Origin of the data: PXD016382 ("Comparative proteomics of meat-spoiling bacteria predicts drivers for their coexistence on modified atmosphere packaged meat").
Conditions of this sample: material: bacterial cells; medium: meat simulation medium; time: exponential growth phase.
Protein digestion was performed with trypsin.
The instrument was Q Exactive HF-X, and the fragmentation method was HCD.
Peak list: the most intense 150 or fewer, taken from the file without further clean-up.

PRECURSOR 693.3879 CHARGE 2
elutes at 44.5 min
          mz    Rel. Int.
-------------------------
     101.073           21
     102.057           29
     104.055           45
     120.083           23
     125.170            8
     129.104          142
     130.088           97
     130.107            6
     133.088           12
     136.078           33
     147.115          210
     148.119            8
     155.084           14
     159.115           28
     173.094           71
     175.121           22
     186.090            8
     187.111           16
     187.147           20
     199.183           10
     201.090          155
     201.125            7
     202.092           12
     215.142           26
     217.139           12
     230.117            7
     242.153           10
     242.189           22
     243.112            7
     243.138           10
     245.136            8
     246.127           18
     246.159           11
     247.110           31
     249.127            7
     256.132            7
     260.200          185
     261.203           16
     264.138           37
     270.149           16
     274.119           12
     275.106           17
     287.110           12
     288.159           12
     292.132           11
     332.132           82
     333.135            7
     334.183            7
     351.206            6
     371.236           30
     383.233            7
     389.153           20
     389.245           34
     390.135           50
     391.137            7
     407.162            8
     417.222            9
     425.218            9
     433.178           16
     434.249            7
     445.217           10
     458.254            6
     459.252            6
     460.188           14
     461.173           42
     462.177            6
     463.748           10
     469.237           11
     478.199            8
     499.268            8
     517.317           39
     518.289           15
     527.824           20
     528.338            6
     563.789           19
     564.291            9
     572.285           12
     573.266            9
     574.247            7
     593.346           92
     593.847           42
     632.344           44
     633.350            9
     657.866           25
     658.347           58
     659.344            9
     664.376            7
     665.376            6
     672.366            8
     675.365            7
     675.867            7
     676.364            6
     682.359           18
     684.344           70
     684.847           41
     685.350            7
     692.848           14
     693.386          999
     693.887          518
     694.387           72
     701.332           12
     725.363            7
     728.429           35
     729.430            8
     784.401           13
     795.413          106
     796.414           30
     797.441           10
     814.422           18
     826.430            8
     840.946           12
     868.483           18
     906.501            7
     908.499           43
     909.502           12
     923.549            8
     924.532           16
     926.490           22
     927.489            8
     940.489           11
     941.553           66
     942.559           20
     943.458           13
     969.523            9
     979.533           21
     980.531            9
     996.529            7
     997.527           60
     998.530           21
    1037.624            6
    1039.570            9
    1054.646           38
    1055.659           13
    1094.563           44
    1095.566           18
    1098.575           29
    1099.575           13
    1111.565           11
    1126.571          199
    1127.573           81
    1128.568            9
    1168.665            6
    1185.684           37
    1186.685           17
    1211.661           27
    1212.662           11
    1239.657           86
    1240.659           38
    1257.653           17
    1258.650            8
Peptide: AEMLGRPLEELK
Match confidence: confident, 99%
Modified residues: none | Monoisotopic mass: 1384.7384 Da | Explained intensity: 73% | Measured neutral mass: 1384.761 Da | Specificity: one end was not made by the enzyme
Fragment assignments: imm E 102.057 | imm M 104.055 | y1-H2O 129.104 | y1-NH3 130.088 | y1-H2O 13C 130.107 | y1 147.115 | y1 13C 148.119 | a2 173.094 | b2 201.090 | b2 13C 202.092 | internal LE-CO 215.142 | internal ML-CO 217.139 | y2-H2O 242.189 | internal LE 243.138 | internal ML 245.136 | y2 260.200 | y2 13C 261.203 | b3 332.132 | b3 13C 333.135 | y3-H2O 371.236 | y3 389.245 | a4 417.222 | b4 445.217 | internal PLEE 469.237 | b9++ 499.268 | y4 518.289 | y9++ 527.824 | b10++ 563.789 | b10++ 13C 564.291 | y10++ 593.346 | y10++ 13C 593.847 | y11++ 657.866 | b6 658.347 | b6 13C 659.344 | precursor++ 693.386 | precursor++ 13C 693.887 | precursor++ 13C2 694.387 | y6 728.429 | y6 13C 729.430 | b8 868.483 | y8-H2O 923.549 | y8-NH3 924.532 | y8 941.553 | y8 13C 942.559 | b9 997.527 | b9 13C 998.530 | y9 1054.646 | y9 13C 1055.659 | a10 1098.575 | a10 13C 1099.575 | b10 1126.571 | b10 13C 1127.573 | b10 13C2 1128.568 | y10-NH3 1168.665 | y10 1185.684 | y10 13C 1186.685 | a11 1211.661 | a11 13C 1212.662 | b11 1239.657 | b11 13C 1240.659